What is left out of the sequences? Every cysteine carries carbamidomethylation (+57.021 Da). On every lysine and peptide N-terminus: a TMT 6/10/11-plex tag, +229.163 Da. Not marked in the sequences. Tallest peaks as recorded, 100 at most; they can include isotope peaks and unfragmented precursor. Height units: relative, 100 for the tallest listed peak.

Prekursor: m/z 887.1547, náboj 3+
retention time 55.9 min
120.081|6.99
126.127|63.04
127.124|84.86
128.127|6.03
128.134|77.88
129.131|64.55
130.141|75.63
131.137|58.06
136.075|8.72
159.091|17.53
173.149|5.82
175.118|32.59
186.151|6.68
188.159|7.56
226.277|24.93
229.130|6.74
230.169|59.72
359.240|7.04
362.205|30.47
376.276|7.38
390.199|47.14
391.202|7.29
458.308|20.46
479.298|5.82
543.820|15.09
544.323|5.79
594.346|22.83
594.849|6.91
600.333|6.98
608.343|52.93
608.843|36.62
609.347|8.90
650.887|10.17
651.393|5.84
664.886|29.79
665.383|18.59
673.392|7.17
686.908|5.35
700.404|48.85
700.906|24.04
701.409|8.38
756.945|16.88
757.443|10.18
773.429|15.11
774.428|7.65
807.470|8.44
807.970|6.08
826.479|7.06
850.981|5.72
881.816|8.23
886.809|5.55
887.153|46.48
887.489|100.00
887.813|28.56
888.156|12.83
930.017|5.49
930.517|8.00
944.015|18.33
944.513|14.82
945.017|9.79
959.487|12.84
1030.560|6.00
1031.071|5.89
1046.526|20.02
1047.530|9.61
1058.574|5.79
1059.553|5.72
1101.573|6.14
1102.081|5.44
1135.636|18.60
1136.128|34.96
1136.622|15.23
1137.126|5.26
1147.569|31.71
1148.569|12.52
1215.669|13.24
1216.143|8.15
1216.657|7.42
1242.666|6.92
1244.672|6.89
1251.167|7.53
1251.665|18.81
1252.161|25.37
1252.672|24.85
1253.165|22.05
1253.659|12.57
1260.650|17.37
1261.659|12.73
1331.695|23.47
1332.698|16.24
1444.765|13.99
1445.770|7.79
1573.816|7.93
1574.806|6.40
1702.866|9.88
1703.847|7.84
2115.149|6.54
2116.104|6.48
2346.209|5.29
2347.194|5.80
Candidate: CPIKEEIALTSGEWEVLAR, 99%
Formula: C113[13C]8H197N27[15N]2O35S; Monoisotopic mass: 2658.4457 Da; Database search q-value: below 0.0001; Taxon: Homo sapiens; Measured neutral mass: 2658.442 Da
Peak identities: {"887.489": "precursor+++ iso1", "127.124": "reporter", "128.134": "reporter", "130.141": "reporter", "129.131": "reporter", "126.127": "reporter", "230.169": "intact tag", "131.137": "reporter", "608.343": "b(6)++", "700.404": "b(8)++", "390.199": "b(1)", "887.153": "precursor+++", "608.843": "b(6)++ iso1", "1136.128": "y(18)++ iso1", "175.118": "y(1)", "1147.569": "y(10)", "362.205": "a(1)", "664.886": "b(7)++", "700.906": "b(8)++ iso1", "1331.695": "y(12)", "458.308": "y(4)", "1046.526": "y(9)", "1135.636": "y(18)++", "665.383": "b(7)++ iso1", "944.015": "b(13)++", "159.091": "imm W", "1260.650": "y(11)", "756.945": "b(9)++", "1332.698": "y(12) iso1", "1136.622": "y(18)++ iso2", "773.429": "y(6)", "543.820": "b(5)++", "944.513": "b(13)++ iso1", "1444.765": "y(13)", "1215.669": "b(6)", "959.487": "y(8)", "1261.659": "y(11) iso1", "1148.569": "y(10) iso1", "757.443": "b(9)++ iso1", "1702.866": "y(15)", "945.017": "b(13)++ iso2", "1047.530": "y(9) iso1", "609.347": "b(6)++ iso2", "807.470": "b(10)++", "701.409": "b(8)++ iso2", "1573.816": "y(14)", "1445.770": "y(13) iso1", "774.428": "y(6) iso1", "391.202": "b(1) iso1", "826.479": "internal PIKEE", "359.240": "y(3)", "600.333": "b(3)", "229.130": "y(2)-NH3", "1101.573": "b(15)++", "807.970": "b(10)++ iso1", "128.127": "reporter", "1030.560": "y(16)++", "479.298": "b(4)++", "544.323": "b(5)++ iso1", "850.981": "b(11)++", "1102.081": "b(15)++ iso1", "1137.126": "y(18)++ iso3"}

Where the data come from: Sample species: Homo sapiens. Experimental condition: strain: SaOS-2; material: osteosarcoma cells; tmt mix: MST4 overexpression and empty vector control, three replicates each. The proteins had been digested by trypsin. The spectra come from Orbitrap Fusion, and fragmentation was by HCD.